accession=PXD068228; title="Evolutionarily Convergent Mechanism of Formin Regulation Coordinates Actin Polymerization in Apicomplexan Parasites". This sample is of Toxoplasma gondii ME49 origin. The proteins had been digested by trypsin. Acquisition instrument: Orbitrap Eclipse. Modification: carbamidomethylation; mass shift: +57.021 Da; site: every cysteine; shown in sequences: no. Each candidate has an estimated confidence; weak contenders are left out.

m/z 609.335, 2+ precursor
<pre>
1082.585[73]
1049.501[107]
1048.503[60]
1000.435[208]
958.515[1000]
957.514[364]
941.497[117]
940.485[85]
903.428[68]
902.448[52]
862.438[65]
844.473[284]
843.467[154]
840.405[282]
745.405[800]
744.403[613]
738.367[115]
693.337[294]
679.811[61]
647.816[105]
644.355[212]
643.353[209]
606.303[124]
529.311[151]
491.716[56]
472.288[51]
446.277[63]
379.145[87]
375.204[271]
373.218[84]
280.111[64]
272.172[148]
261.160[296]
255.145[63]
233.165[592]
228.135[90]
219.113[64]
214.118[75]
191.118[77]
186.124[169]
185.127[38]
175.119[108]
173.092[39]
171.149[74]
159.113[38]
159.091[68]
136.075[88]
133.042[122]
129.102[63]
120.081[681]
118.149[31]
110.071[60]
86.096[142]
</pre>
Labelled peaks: {"y1+": 175.119, "y2+": 272.172, "y3+": 373.218, "y4+": 472.288, "y5+": 529.311, "y6+": 643.353, "y7+": 744.403, "y8+": 843.467, "y9+": 957.514, "b2+": 261.160, "b3+": 375.204, "y2-NH3+": 255.145, "y9-NH3+": 940.485, "a2+": 233.165, "int NV-CO": 186.124, "int NV": 214.118, "int LN": 228.135, "imm L/I": 86.096, "imm F": 120.081}
Peptide call: FLNVTNGVTPR (confidence 0.99)
Modifications: none; Molecular formula: C54H88N16O16; Share of listed intensity explained: 46%; Bonds covered: 9 of 10; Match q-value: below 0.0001; Protein's organism: Toxoplasma gondii; Observed mass: 1216.655 Da